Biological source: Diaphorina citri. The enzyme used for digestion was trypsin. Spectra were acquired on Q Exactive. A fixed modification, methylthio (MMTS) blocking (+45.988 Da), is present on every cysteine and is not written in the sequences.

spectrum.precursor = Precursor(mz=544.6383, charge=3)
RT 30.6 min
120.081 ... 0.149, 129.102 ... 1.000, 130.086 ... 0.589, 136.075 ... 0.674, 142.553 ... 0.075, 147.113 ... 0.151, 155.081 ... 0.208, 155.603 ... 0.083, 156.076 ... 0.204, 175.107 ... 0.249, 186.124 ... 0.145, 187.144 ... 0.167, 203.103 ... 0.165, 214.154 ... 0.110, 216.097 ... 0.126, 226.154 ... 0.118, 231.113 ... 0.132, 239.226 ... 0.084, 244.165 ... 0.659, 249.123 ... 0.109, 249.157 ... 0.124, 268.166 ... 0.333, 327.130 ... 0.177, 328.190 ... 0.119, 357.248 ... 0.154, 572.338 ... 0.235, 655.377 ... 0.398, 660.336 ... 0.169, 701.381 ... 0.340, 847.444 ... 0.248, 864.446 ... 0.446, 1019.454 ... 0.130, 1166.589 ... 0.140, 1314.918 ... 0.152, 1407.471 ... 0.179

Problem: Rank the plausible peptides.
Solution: TTGKPGIIYESQLPK 0.99

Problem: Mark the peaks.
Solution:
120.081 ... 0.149 ?, 129.102 ... 1.000 y(1)-H2O, 130.086 ... 0.589 y(1)-NH3, 136.075 ... 0.674 Y immonium, 142.553 ... 0.075 ?, 147.113 ... 0.151 y(1), 155.081 ... 0.208 int PG, 155.603 ... 0.083 ?, 156.076 ... 0.204 ?, 175.107 ... 0.249 a(2), 186.124 ... 0.145 int GK, 187.144 ... 0.167 ?, 203.103 ... 0.165 b(2), 214.154 ... 0.110 ?, 216.097 ... 0.126 int SQ, 226.154 ... 0.118 y(2)-H2O, 231.113 ... 0.132 ?, 239.226 ... 0.084 ?, 244.165 ... 0.659 y(2), 249.123 ... 0.109 ?, 249.157 ... 0.124 ?, 268.166 ... 0.333 int PGI, 327.130 ... 0.177 ?, 328.190 ... 0.119 b(7)^2+, 357.248 ... 0.154 y(3), 572.338 ... 0.235 y(5), 655.377 ... 0.398 b(7), 660.336 ... 0.169 ?, 701.381 ... 0.340 y(6), 847.444 ... 0.248 ?, 864.446 ... 0.446 y(7), 1019.454 ... 0.130 ?, 1166.589 ... 0.140 ?, 1314.918 ... 0.152 ?, 1407.471 ... 0.179 ?

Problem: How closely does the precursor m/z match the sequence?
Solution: The error is 0.0 ppm, given a calculated m/z of 544.6383.